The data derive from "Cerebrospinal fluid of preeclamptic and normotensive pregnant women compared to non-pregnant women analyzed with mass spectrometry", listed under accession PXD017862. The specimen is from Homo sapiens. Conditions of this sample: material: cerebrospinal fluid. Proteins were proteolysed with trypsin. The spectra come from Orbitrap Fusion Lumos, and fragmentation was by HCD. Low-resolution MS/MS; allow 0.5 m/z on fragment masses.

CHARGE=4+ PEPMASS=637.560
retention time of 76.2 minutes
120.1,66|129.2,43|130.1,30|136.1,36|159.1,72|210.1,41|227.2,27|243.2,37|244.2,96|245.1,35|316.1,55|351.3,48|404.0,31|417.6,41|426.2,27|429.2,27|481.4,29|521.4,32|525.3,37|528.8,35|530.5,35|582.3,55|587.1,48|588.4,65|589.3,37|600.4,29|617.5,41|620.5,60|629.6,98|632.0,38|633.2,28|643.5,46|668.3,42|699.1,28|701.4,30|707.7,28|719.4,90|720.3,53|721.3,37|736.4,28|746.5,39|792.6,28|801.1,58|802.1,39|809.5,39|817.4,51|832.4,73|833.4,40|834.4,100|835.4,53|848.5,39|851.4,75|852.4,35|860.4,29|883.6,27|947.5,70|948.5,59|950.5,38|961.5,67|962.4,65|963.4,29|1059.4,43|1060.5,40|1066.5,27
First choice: SM[Oxidation]GGKEDLIWELLNQAQ[Deamidated]EHFGK, moderate, 80%; else SM[Oxidation]GGKEDLIWELLNQ[Deamidated]AQEHFGK, very low, 10%
Same sequence; the site is what is uncertain.
Protein: Serotransferrin (TF, P02787)
Location: 274-295
Taxon: Homo sapiens
Neutral mass: 2546.211 Da
Annotated peaks (first sequence):
120.1,66 imm(F)|129.2,43 ?|130.1,30 ?|136.1,36 ?|159.1,72 imm(W)|210.1,41 ?|227.2,27 ?|243.2,37 ?|244.2,96 ?|245.1,35 ?|316.1,55 ?|351.3,48 y3|404.0,31 ?|417.6,41 ?|426.2,27 ?|429.2,27 y11+++|481.4,29 ?|521.4,32 ?|525.3,37 ?|528.8,35 ?|530.5,35 ?|582.3,55 ?|587.1,48 ?|588.4,65 ?|589.3,37 ?|600.4,29 y5-NH3|617.5,41 y5|620.5,60 ?|629.6,98 ?|632.0,38 b11++|633.2,28 ?|643.5,46 y11++|668.3,42 ?|699.1,28 y12-H2O++|701.4,30 ?|707.7,28 y12++|719.4,90 ?|720.3,53 ?|721.3,37 ?|736.4,28 ?|746.5,39 y6|792.6,28 ?|801.1,58 y13++|802.1,39 ?|809.5,39 ?|817.4,51 y7|832.4,73 ?|833.4,40 ?|834.4,100 b8|835.4,53 b8 isotope|848.5,39 ?|851.4,75 ?|852.4,35 ?|860.4,29 ?|883.6,27 ?|947.5,70 b9|948.5,59 ?|950.5,38 ?|961.5,67 ?|962.4,65 ?|963.4,29 ?|1059.4,43 y9|1060.5,40 ?|1066.5,27 ?